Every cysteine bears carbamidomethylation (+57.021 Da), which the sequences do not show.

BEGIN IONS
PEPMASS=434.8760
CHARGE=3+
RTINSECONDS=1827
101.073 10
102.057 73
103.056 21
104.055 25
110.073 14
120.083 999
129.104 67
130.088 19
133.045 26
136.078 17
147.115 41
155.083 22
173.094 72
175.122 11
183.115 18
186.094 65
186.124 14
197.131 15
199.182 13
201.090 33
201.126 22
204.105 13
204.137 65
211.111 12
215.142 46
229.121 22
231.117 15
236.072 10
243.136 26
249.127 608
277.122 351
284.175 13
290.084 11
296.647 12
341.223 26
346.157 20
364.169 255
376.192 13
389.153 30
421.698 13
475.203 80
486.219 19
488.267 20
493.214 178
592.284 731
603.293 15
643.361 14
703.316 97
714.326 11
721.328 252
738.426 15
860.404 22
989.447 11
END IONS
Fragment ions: {"101.073": "imm Q", "102.057": "imm E", "110.073": "imm H", "120.083": "imm F", "129.104": "y1-H2O", "130.088": "y1-NH3", "147.115": "y1", "173.094": "a2", "201.090": "b2", "284.175": "y2", "421.698": "y7-H2O²⁺", "486.219": "y8-H2O²⁺", "488.267": "y4", "603.293": "y5", "714.326": "y6-NH3", "860.404": "y7", "989.447": "y8"}
Sequence: AELEEQDGFHK (almost certain, 99%)
Calculated monoisotopic mass: 1301.5888 Da
Precursor error: +13.3 ppm
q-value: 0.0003
Taxon: Carnobacterium maltaromaticum
Probably co-isolated: FEVECGK (2+), giving y2 204.137, b2 277.122, y3 364.169, b3 376.192, y4 493.214, y5 592.284, y6 721.328

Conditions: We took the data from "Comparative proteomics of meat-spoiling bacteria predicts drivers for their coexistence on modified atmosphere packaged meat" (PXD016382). Experimental condition: material: bacterial cells; medium: meat simulation medium; time: exponential growth phase. The peptides come from proteins digested with trypsin. Fragmentation was carried out by HCD, with Q Exactive HF-X as the instrument.